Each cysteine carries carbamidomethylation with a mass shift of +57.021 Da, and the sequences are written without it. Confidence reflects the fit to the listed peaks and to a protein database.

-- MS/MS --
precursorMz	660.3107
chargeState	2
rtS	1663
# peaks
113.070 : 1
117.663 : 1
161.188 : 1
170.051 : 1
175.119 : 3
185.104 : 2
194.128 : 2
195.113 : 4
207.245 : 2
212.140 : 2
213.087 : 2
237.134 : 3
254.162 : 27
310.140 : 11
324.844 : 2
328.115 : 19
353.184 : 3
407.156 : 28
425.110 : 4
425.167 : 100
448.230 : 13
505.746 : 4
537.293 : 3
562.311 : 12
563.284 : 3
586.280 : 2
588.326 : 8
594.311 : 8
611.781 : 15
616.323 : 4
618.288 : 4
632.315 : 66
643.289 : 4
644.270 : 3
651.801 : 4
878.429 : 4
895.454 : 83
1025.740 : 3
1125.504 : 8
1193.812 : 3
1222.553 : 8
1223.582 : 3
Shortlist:
  PPDDPGFGPHQR (confidence 0.99)
Mods: none; Cleavages seen: 7 of 11; Species: Homo sapiens; Neutral mass: 1318.607 Da
Matched peaks: 175.119 [y1+], 195.113 [b2+], 213.087 [int PD], 310.140 [b3+], 328.115 [int PDD], 407.156 [b4-H2O+], 425.167 [b4+], 448.230 [y8++], 505.746 [y9++], 537.293 [y4+], 594.311 [y5+], 611.781 [y11++], 651.801 [precursor-NH3++], 878.429 [y8-NH3+], 895.454 [y8+], 1125.504 [y10+], 1222.553 [y11+]

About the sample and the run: Sample source (organism): Homo sapiens. The sample was digested using trypsin. The spectra were recorded with HCD fragmentation.